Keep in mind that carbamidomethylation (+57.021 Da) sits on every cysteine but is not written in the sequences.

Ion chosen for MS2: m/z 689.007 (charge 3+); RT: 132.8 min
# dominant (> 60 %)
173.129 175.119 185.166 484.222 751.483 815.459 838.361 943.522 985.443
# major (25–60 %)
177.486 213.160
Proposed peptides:
* RDPDQPEFHQAVEEVLR | fairly confident
Share of listed intensity explained: 77%; Backbone bonds with an ion: 6 of 16; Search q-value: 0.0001; Protein: Glutamate dehydrogenase (gdhA, Q9HVJ7); Location: 15-31; Taxon: Pseudomonas aeruginosa; Precursor neutral mass: 2063.999 Da; Order not fixed by the main ion series: R1-D4, Q5-E7, A11-L16
Identified fragments: y(1) at 175.119; y(7) at 815.459; y(8) at 943.522; b(4) at 484.222; b(7) at 838.361; b(8) at 985.443; int(VL-CO) at 185.166; int(VL) at 213.160

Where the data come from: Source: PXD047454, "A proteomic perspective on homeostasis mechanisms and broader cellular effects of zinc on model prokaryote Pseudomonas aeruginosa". The origin of the sample is Pseudomonas aeruginosa PAO1. Protease: trypsin. Instrument used: Q Exactive.